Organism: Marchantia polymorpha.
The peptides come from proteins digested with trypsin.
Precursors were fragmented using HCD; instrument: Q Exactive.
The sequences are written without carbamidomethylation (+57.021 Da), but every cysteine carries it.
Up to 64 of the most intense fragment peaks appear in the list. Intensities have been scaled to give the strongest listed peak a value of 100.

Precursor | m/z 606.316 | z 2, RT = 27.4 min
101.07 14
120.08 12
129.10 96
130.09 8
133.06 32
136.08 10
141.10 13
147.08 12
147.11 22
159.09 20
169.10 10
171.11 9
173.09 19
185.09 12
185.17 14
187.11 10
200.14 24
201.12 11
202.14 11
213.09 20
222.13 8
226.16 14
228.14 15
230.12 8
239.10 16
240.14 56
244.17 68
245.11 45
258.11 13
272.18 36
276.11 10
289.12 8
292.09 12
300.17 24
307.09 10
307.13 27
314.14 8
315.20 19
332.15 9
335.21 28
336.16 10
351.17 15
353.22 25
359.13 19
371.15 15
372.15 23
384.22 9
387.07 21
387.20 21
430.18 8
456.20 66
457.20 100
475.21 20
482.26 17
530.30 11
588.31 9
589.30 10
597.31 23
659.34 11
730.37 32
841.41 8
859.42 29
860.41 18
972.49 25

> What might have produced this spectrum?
{"[-17.0265]-QKLEAEQGTPK": 0.99}

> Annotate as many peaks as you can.
- 147.11: y1
- 244.17: y2
- 530.30: y5
- 659.34: y6
- 730.37: y7
- 859.42: y8
- 972.49: y9
- 240.14: b2
- 353.22: b3
- 482.26: b4
- 129.10: y1-H2O
- 130.09: y1-NH3
- 226.16: y2-H2O
- 384.22: y4-H2O
- 841.41: y8-H2O
- 222.13: b2-H2O
- 335.21: b3-H2O
- 597.31: prec-H2O++
- 101.07: imm(Q)

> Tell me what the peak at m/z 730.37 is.
What appears at m/z 730.37 is y7, namely the last 7 residues (AEQGTPK), charge 1+.